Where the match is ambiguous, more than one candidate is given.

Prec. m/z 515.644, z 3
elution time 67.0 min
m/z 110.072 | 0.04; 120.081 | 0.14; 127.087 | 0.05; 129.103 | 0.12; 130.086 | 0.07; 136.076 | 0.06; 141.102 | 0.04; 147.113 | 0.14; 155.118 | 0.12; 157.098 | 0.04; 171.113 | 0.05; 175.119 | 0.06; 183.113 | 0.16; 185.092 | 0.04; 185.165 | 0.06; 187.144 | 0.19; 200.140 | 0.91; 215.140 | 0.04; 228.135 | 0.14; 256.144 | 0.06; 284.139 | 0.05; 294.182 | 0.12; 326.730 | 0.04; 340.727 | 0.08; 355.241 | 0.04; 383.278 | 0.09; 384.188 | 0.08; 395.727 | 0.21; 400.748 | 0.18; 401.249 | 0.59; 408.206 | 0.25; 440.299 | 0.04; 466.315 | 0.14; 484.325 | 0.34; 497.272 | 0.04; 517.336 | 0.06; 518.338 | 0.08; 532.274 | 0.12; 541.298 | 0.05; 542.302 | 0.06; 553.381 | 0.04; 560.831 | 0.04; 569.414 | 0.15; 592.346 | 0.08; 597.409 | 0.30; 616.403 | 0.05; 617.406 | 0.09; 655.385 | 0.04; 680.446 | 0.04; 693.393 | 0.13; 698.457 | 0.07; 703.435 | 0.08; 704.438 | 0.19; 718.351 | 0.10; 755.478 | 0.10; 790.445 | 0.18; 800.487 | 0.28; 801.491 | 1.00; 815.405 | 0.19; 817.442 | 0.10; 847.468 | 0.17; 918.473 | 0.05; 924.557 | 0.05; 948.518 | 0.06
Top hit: RIITLTGPTNAIFK
Probability correct: 99%
Modifications: none | Formula: C71H121N19O19 | Backbone bonds with an ion: 9 of 13 | Species: Homo sapiens | Precursor neutral mass: 1543.910 Da | Residues whose order the peaks leave open: R1-I3, N10-I12
Fragment annotation: {"b4": 484.325, "b5": 597.409, "y7 2+": 395.727, "y7": 790.445, "y8": 847.468, "a5": 569.414, "y1": 147.113, "b4-H2O": 466.315, "imm. F": 120.081, "y6": 693.393, "y1-H2O": 129.103, "y2": 294.182, "b7": 755.478, "b3": 383.278, "internal PTNA": 384.188, "b6-H2O 2+": 340.727, "y5": 592.346, "b6": 698.457, "y1-NH3": 130.086, "y9": 948.518, "b2-NH3 2+": 127.087, "internal PTNAI": 497.272, "b6-H2O": 680.446, "b11-H2O 2+": 560.831}
Further peaks fit a co-eluting peptide: NLPSVSGLLK, 2+, precursor 514.31. Ions: b2 228.135, y5 517.336, y6 616.403, y7 703.435, y8 800.487

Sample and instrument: The sample originates from Homo sapiens. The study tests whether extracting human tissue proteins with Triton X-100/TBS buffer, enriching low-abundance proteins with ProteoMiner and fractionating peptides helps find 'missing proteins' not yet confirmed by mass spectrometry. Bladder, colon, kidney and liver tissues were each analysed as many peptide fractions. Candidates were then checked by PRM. Experimental condition: material: kidney tissue; method: LC-MS/MS, Q Exactive HF. Method used for fragmentation: HCD.